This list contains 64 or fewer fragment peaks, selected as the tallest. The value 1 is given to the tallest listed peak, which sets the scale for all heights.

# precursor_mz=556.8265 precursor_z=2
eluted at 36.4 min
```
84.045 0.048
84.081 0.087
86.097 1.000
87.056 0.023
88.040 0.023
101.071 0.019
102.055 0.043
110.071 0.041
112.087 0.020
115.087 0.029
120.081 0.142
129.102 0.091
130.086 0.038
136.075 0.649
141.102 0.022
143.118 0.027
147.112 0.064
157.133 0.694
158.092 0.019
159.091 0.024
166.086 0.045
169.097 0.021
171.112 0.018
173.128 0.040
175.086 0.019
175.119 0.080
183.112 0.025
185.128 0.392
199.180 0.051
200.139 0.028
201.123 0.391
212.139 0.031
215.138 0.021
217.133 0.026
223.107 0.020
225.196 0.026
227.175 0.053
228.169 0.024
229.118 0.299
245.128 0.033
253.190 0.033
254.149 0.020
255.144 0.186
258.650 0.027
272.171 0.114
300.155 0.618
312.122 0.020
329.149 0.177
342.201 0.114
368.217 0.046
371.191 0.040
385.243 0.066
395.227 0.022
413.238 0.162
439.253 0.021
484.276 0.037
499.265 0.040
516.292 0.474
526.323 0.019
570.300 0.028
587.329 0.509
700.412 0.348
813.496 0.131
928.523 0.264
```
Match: ALDLLAPFPR
Probability correct: 99%
Other possibilities: none
PTMs: none; Theoretical neutral mass: 1111.6390 Da; Intensity explained: 77%; Bond coverage: 7 of 9; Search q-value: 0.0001; Source protein: ATP synthase subunit beta (atpD, B5Y831); Position in protein: 126-135; Stretches of unproven order: A1-L2, P7-F8
Interpreted peaks: 175.119 (y1 +R), 272.171 (y2 +P), 516.292 (y4 +PF), 587.329 (y5 +A), 700.412 (y6 +L), 813.496 (y7 +L), 928.523 (y8 +D), 185.128 (b2 +AL), 300.155 (b3 +D), 413.238 (b4 +L), 526.323 (b5 +L), 158.092 (y1-NH3), 255.144 (y2-NH3), 499.265 (y4-NH3), 570.300 (y5-NH3), 395.227 (b4-H2O), 157.133 (a2), 385.243 (a4), 141.102 (internal AP-CO), 169.097 (internal AP), 199.180 (internal LL-CO), 201.123 (internal LD-CO), 217.133 (internal PF-CO), 227.175 (internal LL), 229.118 (internal LD), 245.128 (internal PF), 342.201 (internal LDL), 86.097 (imm. L/I), 88.040 (imm. D), 112.087 (imm. R-NH3), 120.081 (imm. F)

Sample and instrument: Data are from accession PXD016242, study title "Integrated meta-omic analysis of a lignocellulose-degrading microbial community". Sample details: organism: SEM1b microbial consortium (Ruminiclostridium thermocellum, Coprothermobacter proteolyticus, Methanothermobacter thermautotrophicus and others); material: cells from culture; medium: spruce cellulose medium; time: 18 h. Peptides were generated by digestion with trypsin. Spectra were acquired by HCD fragmentation; the instrument was Q Exactive.